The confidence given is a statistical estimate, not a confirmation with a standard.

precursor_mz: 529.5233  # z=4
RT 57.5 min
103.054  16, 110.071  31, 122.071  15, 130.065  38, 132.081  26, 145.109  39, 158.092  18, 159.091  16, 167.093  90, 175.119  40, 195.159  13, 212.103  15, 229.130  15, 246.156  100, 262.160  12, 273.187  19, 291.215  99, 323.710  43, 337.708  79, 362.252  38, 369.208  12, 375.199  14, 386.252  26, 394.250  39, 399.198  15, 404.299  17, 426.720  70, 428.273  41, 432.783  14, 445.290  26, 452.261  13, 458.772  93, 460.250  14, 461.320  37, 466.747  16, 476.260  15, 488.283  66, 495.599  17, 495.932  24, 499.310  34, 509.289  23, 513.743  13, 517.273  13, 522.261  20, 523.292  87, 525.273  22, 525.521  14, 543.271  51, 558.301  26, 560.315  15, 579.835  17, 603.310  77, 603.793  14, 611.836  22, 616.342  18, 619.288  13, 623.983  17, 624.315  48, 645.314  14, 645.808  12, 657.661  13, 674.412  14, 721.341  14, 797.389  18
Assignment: [iTRAQ4plex]-K[iTRAQ4plex]QELEEIC[Carbamidomethyl]H[Carbamidomethyl]DLEAR
Assignment confidence: 0.90
Chemical formula: C83[13C]6H147N25[15N]2O30S | Calculated mass: 2114.0670 Da | Mass error: -1.4 ppm | Cleavages seen: 12 of 13 | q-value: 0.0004 | Protein match: Myosin-9 (MYH9, P35579) | Residues: 910-923 | Observed mass: 2114.064 Da
Fragment annotation:
246.16: y2
458.77: b5++
523.29: b6++
337.71: b3++
603.31: y5
488.28: y4
543.27: b10+++
175.12: y1
394.25: b4++
145.11: whole tag
110.07: H immonium
525.27: precursor-NH3++++
273.19: b2++
158.09: y1-NH3
797.39: y6
623.98: b12+++
579.84: b7++
399.20: y6++
229.13: y2-NH3
721.34: y11++
674.41: b3
525.52: precursor-NH3++++ isotope
375.20: y3

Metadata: Organism: Homo sapiens. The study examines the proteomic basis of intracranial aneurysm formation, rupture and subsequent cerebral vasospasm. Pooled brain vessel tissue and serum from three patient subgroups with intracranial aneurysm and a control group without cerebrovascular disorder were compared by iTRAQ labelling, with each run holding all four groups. Digested with trypsin. Instrument: LTQ Orbitrap (fragmentation by HCD).